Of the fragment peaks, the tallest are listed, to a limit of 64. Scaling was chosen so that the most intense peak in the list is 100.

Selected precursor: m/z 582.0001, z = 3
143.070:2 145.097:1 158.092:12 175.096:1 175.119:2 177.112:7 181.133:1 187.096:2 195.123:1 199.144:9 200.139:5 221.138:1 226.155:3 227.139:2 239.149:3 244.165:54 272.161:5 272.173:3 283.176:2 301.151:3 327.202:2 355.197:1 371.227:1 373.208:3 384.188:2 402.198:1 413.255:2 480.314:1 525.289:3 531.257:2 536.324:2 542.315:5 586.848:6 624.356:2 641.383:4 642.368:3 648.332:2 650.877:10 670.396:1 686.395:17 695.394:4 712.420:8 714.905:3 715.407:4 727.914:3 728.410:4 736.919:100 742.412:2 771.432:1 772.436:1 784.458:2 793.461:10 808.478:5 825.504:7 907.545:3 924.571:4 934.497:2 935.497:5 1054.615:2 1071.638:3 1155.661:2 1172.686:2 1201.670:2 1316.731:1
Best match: [Carbamidomethyl]-TITAQTFVIAVGGRPR [high]
Modifications: carbamidomethylation on the N-terminus; Calculated mass: 1742.9792 Da; Precursor mass error: -0.4 ppm; Intensity explained: 80%; Backbone bonds with an ion: 14 of 15; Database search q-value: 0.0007; Source protein: Thioredoxin reductase 1, mitochondrial (Trxr1, P91938); Residues: 253-268; Species: Drosophila melanogaster
Identified fragments:
158.092  y1-NH3
175.119  y1
244.165  a2
272.161  b2
272.173  y2
301.151  int(TAQ)
355.197  b3-H2O
373.208  b3
402.198  int(TAQT)
413.255  y8++
525.289  y5-NH3
536.324  y10++
542.315  y5
586.848  y11++
624.356  y6-NH3
641.383  y6
642.368  y12-NH3++
650.877  y12++
686.395  y13++
695.394  y7-NH3
712.420  y7
727.914  b14-H2O++
728.410  b14-H2O++ isotope
736.919  b14++
784.458  y15-H2O++
793.461  y15++
808.478  y8-NH3
825.504  y8
907.545  y9-NH3
924.571  y9
1054.615  y10-NH3
1071.638  y10
1155.661  y11-NH3
1172.686  y11
1316.731  b13

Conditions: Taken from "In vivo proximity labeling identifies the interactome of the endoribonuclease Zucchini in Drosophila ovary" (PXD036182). In terms of species, the sample is from Drosophila melanogaster. Sample details: material: ovary; extract: streptavidin-enriched biotinylated peptides. The protease here was trypsin. The instrument was Orbitrap Eclipse, and the fragmentation method was HCD.